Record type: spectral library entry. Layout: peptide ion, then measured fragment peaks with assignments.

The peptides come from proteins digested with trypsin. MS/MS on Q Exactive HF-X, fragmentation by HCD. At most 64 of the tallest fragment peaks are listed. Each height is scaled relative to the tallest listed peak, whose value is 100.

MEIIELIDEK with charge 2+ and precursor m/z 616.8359
104.054 38 imm(M)
110.073 14
120.082 16
129.104 46 y(1)-H2O
136.077 25
143.120 14
145.099 26
147.115 16 y(1)
168.079 17
173.094 15
175.122 44
183.151 32
188.076 18
199.183 17
201.126 48
211.147 12
212.106 72
213.163 15
215.141 15
227.178 11
229.121 21
230.117 14
232.143 17
233.098 55 a(2)
243.137 17
258.147 16 y(2)-H2O
261.093 100 b(2)
276.158 17 y(2)
279.101 9
291.170 30
347.171 12
356.222 14 EII internal
358.167 9 IDE internal
374.179 26 b(3)
376.226 13
391.187 21 y(3)
404.256 22
437.219 25
454.236 9
460.259 15
504.273 15 y(4)
550.305 45
560.350 20
569.264 13
573.342 13
594.313 22
644.371 12
663.390 27
686.430 11
746.402 39 y(6)
778.419 32
780.918 19
801.458 15
859.488 44 y(7)
889.453 20
902.516 12
907.462 17
972.571 41 y(8)
1003.552 15
1020.548 29
1021.544 29
1022.532 10
1059.558 15
1101.618 13 y(9)
Confidence in the match: 0.99

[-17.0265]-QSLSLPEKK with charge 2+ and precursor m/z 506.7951
101.073 12 imm(Q)
102.057 6 imm(E)
129.067 7
129.104 28 y(1)-H2O
130.088 9 y(1)-NH3
136.077 19
147.115 19 y(1)
155.120 9
169.136 30
171.151 8
173.131 27
175.121 21
183.115 19
185.168 10
197.131 34
199.146 8
200.142 37
201.126 11
210.028 6
213.089 6
213.162 9
215.142 16
227.106 13
228.137 39
244.168 25
257.200 6 y(2)-H2O
263.142 9
266.153 6
275.211 30 y(2)
284.164 6 a(3)
294.149 7 b(3)-H2O
300.929 5
312.160 10 b(3)
327.207 12
341.224 6
342.135 7
353.188 6
355.201 20 PEK internal
362.207 13
371.198 12 a(4)
381.181 43 b(4)-H2O
399.192 31 b(4)
407.761 5 y(7)++
466.277 7
483.297 7 y(4)-H2O
494.268 8 b(5)-H2O
501.309 100 y(4)
556.281 11
560.329 7
560.830 13
569.334 9
569.836 14
574.286 61
614.395 19 y(5)
644.406 8
669.368 6
687.375 31
701.428 28 y(6)
703.382 14
784.400 19
786.445 18
816.467 32
907.477 6
915.540 6
Confidence in the match: 0.99